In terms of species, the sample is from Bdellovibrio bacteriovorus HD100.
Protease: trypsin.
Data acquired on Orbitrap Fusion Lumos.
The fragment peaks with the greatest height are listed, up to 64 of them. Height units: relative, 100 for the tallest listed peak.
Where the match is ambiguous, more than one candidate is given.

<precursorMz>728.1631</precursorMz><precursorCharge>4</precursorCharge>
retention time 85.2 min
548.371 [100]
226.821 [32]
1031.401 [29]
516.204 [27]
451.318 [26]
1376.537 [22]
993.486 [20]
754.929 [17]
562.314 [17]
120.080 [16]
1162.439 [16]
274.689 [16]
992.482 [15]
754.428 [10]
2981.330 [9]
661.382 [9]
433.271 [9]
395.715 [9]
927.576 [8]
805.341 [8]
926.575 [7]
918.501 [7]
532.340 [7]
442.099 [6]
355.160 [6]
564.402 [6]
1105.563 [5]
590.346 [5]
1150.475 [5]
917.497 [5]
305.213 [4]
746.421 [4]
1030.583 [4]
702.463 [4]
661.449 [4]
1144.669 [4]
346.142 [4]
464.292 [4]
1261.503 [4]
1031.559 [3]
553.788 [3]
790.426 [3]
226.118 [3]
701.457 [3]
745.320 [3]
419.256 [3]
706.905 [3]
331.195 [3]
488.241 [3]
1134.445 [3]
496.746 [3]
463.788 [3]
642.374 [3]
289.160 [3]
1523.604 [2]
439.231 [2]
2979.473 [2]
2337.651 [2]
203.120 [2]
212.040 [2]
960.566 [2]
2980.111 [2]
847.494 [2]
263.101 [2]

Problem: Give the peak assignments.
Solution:
ion	m/z
y1	451.318
y2	564.402
y3	701.457
y5	926.575
y5(2+)	463.788
y10(2+)	754.428
b1	419.256
b2	532.340
b3	661.382
b4	790.426
b6	992.482
b7	1105.563
whole tag	305.213
y10(2+) isotope	754.929
y5 isotope	927.576

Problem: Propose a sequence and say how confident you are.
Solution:
  (+304.21)-NIEESDLLALPQELNPQHIK(+304.21), 99%